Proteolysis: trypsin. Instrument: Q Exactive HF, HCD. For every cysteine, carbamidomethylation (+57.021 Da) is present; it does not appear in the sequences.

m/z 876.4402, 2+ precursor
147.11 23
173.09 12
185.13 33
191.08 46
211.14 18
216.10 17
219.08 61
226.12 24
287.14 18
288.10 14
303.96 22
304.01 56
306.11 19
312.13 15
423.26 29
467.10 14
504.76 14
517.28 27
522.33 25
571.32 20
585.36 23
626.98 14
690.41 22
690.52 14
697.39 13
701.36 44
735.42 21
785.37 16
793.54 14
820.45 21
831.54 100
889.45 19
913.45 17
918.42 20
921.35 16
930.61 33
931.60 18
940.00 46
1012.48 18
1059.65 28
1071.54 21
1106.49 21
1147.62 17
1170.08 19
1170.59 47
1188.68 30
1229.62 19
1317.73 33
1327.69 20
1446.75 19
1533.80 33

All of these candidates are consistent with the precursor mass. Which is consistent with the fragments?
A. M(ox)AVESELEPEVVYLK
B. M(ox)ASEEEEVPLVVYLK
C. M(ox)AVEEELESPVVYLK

B = M(ox)ASEEEEVPLVVYLK. The b and y ions that match come to 5 for A, 13 for B and 5 for C.

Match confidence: 99%
Ion assignments: y1 (147.11) | a2 (191.08) | b2 (219.08) | b3-H2O (288.10) | b3 (306.11) | y3 (423.26) | y4 (522.33) | y7 (831.54) | b8 (921.35) | y8 (930.61) | y9 (1059.65) | y10 (1188.68) | y11 (1317.73) | y12 (1446.75) | y13 (1533.80)